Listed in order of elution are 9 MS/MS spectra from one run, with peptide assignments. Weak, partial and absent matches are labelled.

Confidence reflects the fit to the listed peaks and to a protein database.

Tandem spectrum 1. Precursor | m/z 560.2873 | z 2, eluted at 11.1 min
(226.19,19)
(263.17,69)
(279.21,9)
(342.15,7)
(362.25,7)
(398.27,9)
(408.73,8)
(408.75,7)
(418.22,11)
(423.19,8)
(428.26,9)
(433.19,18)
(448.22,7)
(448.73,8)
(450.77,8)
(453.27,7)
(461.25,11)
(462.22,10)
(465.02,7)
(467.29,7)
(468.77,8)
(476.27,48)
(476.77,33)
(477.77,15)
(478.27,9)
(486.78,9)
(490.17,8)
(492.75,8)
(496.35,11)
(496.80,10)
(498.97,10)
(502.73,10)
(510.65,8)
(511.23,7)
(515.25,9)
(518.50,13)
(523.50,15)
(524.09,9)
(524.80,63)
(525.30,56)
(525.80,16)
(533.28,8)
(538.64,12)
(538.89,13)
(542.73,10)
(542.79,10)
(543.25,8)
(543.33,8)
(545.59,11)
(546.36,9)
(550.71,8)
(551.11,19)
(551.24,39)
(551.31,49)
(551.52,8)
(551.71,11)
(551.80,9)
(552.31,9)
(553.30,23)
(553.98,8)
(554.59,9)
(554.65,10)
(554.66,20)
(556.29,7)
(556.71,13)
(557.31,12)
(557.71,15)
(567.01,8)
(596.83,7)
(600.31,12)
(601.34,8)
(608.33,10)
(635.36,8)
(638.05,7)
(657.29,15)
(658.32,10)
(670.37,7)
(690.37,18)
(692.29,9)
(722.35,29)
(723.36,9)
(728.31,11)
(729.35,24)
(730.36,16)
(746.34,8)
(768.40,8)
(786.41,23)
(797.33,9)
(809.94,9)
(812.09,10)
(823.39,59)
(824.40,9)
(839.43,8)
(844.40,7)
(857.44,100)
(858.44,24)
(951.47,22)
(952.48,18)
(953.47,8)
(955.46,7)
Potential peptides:
1. APKTDSEKPF, probability 99%
Peak annotations: {"y2": 263.17, "y6": 722.35, "y7": 823.39, "y8": 951.47, "y8^2": 476.27, "y9^2": 524.80, "b4": 398.27, "b6": 600.31, "b7": 729.35, "b8": 857.44, "b3-H2O": 279.21, "b8-H2O": 839.43, "p-H2O^2": 551.31, "y6 13C": 723.36, "y7 13C": 824.40, "b8 13C": 858.44}

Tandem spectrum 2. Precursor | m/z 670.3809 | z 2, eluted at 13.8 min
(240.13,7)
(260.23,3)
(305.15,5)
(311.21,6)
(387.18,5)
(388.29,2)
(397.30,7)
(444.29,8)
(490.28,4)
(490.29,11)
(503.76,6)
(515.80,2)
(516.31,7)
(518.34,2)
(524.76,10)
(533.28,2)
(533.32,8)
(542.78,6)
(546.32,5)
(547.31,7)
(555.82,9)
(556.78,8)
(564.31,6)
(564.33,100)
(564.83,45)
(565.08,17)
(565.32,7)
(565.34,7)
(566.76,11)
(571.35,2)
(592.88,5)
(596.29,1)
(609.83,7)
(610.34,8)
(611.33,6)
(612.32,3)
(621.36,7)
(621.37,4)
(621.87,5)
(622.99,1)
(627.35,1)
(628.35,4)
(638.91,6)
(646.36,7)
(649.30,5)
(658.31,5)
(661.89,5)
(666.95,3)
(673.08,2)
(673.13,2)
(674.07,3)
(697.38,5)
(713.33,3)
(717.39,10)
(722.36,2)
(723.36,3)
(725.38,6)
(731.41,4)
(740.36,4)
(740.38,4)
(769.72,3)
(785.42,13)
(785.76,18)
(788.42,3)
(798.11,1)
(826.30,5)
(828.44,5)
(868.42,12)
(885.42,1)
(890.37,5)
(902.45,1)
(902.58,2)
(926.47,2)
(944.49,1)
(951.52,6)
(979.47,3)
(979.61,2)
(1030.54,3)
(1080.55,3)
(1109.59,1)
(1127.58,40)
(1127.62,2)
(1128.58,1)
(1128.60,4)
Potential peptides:
1. VIPKNAAEEQKL, probability 90%
Peak annotations: {"y2": 260.23, "y5": 646.36, "y6": 717.39, "y7": 788.42, "y8": 902.58, "y9": 1030.54, "y10": 1127.58, "y10^2": 564.33, "b10": 1080.55, "y5-H2O": 628.35, "y10-H2O": 1109.59}

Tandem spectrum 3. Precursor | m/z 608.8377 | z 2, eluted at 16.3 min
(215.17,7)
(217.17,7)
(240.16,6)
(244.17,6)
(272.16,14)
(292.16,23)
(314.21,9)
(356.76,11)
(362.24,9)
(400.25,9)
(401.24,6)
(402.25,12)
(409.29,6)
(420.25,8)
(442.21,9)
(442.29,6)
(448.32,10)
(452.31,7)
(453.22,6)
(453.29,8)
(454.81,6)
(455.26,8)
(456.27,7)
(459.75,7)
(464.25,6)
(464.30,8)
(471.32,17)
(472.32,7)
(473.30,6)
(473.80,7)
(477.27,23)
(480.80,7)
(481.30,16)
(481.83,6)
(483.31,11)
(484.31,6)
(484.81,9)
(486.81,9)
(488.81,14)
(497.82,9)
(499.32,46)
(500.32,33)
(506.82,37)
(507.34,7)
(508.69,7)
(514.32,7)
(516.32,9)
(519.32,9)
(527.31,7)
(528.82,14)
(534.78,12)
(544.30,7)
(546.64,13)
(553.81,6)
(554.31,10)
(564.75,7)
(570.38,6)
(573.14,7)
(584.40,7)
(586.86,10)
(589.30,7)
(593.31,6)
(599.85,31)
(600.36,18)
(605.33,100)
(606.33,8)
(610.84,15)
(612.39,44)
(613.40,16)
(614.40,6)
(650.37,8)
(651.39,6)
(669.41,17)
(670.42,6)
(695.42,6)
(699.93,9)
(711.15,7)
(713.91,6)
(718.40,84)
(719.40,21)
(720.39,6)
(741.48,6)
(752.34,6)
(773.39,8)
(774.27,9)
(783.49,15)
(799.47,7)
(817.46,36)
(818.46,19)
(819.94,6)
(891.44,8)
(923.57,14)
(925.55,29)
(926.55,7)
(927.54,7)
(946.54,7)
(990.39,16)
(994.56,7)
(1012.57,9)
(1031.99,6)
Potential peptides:
1. AAEKVIGAGKSW, probability 99%
Peak annotations: {"y2": 292.16, "y3": 420.25, "y4": 477.27, "y6": 605.33, "y7": 718.40, "y8": 817.46, "y8^2": 409.29, "b3": 272.16, "b4": 400.25, "b5": 499.32, "b6": 612.39, "b7": 669.41, "b10": 925.55, "b11": 1012.57, "b11^2": 506.82, "y3-H2O": 402.25, "y8-H2O": 799.47, "y9-H2O": 927.54, "b5-H2O": 481.30, "b11-H2O": 994.56, "a3": 244.17, "a5": 471.32, "a6": 584.40, "p-H2O^2": 599.85, "y6 13C": 606.33, "b6 13C": 613.40, "b7 13C": 670.42, "y7 13C": 719.40, "y8 13C": 818.46, "b10 13C": 926.55}

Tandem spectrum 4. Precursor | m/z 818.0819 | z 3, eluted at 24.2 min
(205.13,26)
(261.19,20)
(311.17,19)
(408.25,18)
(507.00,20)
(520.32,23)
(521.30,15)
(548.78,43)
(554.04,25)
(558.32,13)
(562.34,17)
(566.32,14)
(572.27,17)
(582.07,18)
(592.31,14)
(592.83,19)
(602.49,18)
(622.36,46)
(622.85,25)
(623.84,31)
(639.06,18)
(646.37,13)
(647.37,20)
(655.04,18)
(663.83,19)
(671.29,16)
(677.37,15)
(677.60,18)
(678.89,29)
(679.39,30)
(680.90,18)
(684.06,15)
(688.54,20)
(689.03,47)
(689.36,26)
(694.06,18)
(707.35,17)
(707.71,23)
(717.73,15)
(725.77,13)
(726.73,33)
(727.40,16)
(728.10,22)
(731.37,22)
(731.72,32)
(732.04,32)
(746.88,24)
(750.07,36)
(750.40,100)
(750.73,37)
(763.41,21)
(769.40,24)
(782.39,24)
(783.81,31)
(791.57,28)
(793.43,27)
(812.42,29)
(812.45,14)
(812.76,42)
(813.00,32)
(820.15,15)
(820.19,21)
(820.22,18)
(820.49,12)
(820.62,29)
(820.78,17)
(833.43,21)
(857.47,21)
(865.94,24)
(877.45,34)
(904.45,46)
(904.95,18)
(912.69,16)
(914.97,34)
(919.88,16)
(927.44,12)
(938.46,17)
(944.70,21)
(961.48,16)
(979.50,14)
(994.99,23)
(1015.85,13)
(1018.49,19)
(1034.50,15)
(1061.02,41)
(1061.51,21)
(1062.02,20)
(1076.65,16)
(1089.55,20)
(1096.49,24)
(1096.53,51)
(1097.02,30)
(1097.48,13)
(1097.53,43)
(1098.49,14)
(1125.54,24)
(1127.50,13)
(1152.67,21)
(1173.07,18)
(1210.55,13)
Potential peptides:
1. FLAYEDKNDIPKEKDEKIAW, probability 99%
Peak annotations: {"y1": 205.13, "y5": 646.37, "y8": 1018.49, "y10^2": 622.36, "y11^2": 678.89, "y13^2": 793.43, "y14^2": 857.47, "y15^2": 914.97, "y16^2": 979.50, "y17^2": 1061.02, "y18^3": 731.72, "b2": 261.19, "b9^2": 548.78, "b13^2": 782.39, "b15^2": 904.45, "b17^3": 689.03, "b18^3": 726.73, "b19^3": 750.40, "b9 or y18^2": 1096.49, "p-H2O^3": 812.42}

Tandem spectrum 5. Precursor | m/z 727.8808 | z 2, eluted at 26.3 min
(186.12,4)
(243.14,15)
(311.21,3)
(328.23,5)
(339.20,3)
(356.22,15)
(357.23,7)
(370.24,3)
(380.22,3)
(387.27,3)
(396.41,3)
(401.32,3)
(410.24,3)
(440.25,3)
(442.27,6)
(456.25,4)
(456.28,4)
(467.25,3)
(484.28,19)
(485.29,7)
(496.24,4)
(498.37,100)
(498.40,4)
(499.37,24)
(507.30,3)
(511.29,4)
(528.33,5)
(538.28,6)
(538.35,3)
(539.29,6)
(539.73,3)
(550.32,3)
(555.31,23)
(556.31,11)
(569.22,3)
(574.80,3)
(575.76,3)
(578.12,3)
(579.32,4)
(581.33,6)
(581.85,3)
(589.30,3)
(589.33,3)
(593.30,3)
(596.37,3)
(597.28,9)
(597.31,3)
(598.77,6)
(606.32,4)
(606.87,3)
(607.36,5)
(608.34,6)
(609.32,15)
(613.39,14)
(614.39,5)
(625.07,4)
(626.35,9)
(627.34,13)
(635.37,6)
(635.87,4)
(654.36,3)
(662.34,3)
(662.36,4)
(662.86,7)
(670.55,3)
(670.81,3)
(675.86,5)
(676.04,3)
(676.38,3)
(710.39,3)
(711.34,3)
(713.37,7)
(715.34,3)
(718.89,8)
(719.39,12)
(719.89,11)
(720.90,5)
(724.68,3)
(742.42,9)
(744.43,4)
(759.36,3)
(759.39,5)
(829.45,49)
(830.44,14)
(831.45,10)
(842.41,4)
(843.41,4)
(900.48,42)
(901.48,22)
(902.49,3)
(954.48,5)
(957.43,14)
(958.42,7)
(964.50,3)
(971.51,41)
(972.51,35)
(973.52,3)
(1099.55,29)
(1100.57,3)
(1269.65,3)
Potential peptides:
1. NAGLQAASEDPRLL, probability 99%
Peak annotations: {"y3": 401.32, "y4": 498.37, "y5": 613.39, "y6": 742.42, "y7": 829.45, "y8": 900.48, "y9": 971.51, "y10": 1099.55, "y12": 1269.65, "b2": 186.12, "b3": 243.14, "b4": 356.22, "b5": 484.28, "b6": 555.31, "b7": 626.35, "b8": 713.37, "b9": 842.41, "b10": 957.43, "y5-NH3": 596.37, "y9-NH3": 954.48, "b4-NH3": 339.20, "b5-NH3": 467.25, "b6-NH3": 538.28, "b7-H2O": 608.34, "b7-NH3": 609.32, "a4": 328.23, "a5": 456.28, "b5 13C": 485.29, "b6 13C": 556.31, "y5 13C": 614.39, "y7 13C": 830.44, "y8 13C": 901.48, "b10 13C": 958.42, "y10 13C": 1100.57}

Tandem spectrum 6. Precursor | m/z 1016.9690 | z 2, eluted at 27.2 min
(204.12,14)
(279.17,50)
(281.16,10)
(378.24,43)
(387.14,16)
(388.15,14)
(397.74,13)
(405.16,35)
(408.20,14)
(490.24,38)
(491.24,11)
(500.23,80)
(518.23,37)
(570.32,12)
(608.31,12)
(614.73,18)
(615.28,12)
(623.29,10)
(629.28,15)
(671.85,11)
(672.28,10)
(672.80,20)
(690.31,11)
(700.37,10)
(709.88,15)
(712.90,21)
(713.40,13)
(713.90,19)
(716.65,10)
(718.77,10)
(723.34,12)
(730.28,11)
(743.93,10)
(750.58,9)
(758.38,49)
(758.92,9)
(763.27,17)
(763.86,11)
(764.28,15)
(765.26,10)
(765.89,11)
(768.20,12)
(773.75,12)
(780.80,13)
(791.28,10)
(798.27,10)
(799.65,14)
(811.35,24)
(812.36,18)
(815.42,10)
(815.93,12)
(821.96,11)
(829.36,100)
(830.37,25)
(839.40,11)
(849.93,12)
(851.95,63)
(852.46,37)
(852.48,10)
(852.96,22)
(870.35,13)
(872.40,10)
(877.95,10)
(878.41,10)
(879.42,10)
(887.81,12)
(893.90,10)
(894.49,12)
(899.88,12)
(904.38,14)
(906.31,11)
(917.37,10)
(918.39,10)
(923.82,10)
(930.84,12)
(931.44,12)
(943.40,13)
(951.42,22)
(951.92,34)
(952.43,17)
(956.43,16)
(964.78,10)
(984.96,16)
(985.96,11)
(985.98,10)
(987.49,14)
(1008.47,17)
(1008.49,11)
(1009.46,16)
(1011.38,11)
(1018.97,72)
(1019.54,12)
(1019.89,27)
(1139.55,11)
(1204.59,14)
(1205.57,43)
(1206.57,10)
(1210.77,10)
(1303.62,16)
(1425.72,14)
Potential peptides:
1. SDDSIPDVPQKQDETVM[Oxidation]L, probability 99%
Peak annotations: {"y2": 279.17, "y3": 378.24, "y5": 608.31, "y6": 723.34, "y10": 1204.59, "y11": 1303.62, "y12^2": 709.88, "y13^2": 758.38, "b4": 405.16, "b5": 518.23, "b6": 615.28, "b7": 730.28, "b8": 829.36, "b13": 1425.72, "b17^2": 951.92, "b4-H2O": 387.14, "b5-H2O": 500.23, "b8-H2O": 811.35, "a5": 490.24, "b8 13C": 830.37}

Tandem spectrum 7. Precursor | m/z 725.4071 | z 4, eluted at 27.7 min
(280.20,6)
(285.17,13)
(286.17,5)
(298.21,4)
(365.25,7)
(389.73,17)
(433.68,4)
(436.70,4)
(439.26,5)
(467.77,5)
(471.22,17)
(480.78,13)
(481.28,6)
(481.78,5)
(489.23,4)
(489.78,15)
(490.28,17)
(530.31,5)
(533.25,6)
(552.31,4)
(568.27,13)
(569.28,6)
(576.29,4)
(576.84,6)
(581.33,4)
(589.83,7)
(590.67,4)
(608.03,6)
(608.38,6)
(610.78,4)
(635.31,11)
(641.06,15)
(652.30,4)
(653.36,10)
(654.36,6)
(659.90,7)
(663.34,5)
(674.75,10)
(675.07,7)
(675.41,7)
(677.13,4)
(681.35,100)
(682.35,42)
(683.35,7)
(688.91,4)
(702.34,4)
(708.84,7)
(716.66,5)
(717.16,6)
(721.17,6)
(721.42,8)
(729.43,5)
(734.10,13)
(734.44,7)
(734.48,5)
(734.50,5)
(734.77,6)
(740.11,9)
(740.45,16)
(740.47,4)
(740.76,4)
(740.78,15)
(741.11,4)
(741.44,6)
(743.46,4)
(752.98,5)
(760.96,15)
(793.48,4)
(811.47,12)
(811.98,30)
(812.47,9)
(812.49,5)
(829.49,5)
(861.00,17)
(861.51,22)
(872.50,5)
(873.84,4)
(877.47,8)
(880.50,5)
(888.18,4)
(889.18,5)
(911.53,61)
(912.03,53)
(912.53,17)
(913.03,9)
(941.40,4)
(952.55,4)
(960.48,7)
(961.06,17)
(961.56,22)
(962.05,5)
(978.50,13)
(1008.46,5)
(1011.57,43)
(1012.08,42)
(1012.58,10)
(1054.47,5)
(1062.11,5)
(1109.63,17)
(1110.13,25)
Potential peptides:
1. FHGEPIPVTVTVTNNTEKTVKKIKAF, probability 99%
Peak annotations: {"y3": 365.25, "y6": 734.48, "y13^2": 760.96, "y14^2": 811.47, "y15^2": 861.00, "y16^2": 911.53, "y17^2": 961.06, "y18^2": 1011.57, "y20^2": 1110.13, "y20^3": 740.45, "b2": 285.17, "b4": 471.22, "b5": 568.27, "b6": 681.35, "b7^2": 389.73, "b8": 877.47, "b9": 978.50, "b9^2": 489.78, "a6": 653.36, "b5 13C": 569.28, "b6 13C": 682.35}

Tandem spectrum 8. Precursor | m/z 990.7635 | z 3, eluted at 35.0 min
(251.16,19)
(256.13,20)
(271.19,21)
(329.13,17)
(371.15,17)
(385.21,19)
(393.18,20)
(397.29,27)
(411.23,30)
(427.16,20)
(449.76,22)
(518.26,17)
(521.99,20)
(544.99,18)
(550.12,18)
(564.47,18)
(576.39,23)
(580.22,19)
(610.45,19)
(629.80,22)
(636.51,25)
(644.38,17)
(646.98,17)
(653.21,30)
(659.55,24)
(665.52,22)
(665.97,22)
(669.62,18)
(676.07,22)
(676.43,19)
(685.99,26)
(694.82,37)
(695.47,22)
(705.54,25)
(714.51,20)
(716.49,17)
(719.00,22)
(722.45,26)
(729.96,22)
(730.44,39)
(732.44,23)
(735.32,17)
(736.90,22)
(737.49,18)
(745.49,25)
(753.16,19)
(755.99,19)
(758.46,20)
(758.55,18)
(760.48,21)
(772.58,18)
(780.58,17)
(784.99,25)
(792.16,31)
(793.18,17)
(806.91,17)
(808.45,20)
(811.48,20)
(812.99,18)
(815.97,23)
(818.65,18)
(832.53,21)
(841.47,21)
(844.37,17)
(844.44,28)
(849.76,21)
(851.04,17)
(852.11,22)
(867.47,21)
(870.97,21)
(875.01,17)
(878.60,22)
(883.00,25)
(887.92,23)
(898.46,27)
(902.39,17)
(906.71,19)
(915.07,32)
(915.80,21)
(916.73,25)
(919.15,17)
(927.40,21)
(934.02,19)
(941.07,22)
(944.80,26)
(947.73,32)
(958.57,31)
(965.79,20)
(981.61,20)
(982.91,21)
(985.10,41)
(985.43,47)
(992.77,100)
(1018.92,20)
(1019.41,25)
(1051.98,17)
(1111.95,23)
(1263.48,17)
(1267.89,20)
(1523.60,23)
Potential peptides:
1. [Acetyl]-ADVLDLHEAGGEDFAMDEDGDESIHKL, probability 80%
2. none of these, probability 20%
Peak annotations: {"y3": 397.29, "y7": 841.47, "y8": 898.46, "y12^2": 694.82, "y13^2": 730.44, "y18^2": 982.91, "b15^2": 792.16, "b17^2 or y25^3": 915.07, "p-H2O^3": 985.10}

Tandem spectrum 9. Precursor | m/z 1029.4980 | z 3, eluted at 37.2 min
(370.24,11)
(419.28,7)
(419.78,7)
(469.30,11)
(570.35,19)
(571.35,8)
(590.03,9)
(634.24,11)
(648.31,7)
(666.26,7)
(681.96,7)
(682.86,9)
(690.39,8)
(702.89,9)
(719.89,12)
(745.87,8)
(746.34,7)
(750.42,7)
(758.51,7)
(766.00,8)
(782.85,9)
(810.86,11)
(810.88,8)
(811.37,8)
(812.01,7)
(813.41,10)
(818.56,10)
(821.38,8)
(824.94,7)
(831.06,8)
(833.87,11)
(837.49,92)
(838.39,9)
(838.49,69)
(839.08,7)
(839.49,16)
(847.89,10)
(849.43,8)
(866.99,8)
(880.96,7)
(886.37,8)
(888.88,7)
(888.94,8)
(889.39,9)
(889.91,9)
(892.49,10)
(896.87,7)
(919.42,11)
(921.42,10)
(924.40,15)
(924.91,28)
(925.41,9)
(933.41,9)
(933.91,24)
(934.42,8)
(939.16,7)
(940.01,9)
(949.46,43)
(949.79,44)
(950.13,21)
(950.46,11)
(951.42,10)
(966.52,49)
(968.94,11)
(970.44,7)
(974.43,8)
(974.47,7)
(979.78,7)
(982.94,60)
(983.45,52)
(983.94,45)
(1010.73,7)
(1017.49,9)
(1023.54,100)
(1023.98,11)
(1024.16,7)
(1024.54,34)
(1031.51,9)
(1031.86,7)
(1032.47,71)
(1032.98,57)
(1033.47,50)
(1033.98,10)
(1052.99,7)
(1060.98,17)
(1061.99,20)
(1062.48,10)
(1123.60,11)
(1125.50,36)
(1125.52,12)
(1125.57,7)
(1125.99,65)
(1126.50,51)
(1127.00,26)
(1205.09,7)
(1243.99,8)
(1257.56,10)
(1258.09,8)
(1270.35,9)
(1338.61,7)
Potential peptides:
1. TVEDHYYEGGIGEAVSSAVVGEPGITVTHL, probability 90%
Peak annotations: {"y3": 370.24, "y4": 469.30, "y5": 570.35, "y8": 837.49, "y8^2": 419.28, "y9": 966.52, "y10": 1023.54, "y14^2": 690.39, "y20^2": 968.94, "b15^2": 810.86, "b18^2": 933.41, "b19^2": 982.94, "b20^2": 1032.47, "b21^2": 1060.98, "b22^2": 1125.99, "b17-H2O^2": 888.94, "y5 13C": 571.35, "y8 13C": 838.39}

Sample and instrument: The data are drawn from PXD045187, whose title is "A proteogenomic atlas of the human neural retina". Taxonomy: Homo sapiens. Retina homogenised, reduced/alkylated, in-solution digestion with trypsin, chymotrypsin or LysC+AspN; Evosep One C18 (30 samples/day), timsTOF Pro 2, positive mode dda-PASEF. Experimental condition: material: neural retina; clinical group: healthy (no visual impairment). Digestion was done with chymotrypsin. Tandem mass spectra were obtained on timsTOF Pro 2. Fragment masses are of low resolution, good to about 0.5 m/z.